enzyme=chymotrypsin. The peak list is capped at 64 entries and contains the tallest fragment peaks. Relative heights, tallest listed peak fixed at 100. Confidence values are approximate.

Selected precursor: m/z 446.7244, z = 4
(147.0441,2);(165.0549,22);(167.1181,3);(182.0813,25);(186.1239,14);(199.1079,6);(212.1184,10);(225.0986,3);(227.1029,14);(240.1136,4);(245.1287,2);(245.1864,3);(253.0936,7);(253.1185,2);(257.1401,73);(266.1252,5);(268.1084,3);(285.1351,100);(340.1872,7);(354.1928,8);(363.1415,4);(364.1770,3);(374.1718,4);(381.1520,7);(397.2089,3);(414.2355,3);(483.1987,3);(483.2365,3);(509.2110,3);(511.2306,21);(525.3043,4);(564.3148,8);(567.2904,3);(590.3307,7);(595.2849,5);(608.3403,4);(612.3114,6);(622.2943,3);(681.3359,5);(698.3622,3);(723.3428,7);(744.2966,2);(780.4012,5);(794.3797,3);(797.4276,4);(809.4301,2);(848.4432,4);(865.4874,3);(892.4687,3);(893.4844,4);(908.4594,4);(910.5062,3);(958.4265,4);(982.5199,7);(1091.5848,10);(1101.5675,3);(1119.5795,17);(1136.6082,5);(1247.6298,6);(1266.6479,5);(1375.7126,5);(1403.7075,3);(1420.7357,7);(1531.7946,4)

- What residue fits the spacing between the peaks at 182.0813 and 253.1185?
  Here the gap is 71.0372, a match for alanine (A) with its residue mass of 71.0371.

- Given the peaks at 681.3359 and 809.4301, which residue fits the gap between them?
  With a residue mass of 128.0950, lysine (K) matches the gap of 128.0942.

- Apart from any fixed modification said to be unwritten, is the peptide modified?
  No, none to report.

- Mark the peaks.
  y1+ +Y (182.0813), y2+ +A (253.1185), b2+ +HF (285.1351), b4+ +PE (511.2306), b6+ +LG (681.3359), b7+ +K (809.4301), b11+ (1266.6479), b12+ +H (1403.7075), y6-NH3+ (744.2966), y8-NH3+ (958.4265), b3-H2O+ (364.1770), b8-H2O+ (892.4687), a2+ (257.1401), a3+ (354.1928), a4+ (483.2365), a12+ (1375.7126), int(GK) (186.1239), int(PE-CO) (199.1079), int(DH-CO) (225.0986), int(PE) (227.1029), int(FP) (245.1287), int(DH) (253.0936), int(HQ) (266.1252), int(PEL) (340.1872), int(FPE) (374.1718), int(QDH) (381.1520), int(PELG) (397.2089), int(QDHQ) (509.2110), int(PELGK) (525.3043)

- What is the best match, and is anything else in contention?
  1. HFPELGKTIQDHQAY - 99%

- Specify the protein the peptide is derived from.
  Nop domain-containing protein (nol-58, O45012), residues 188 to 202.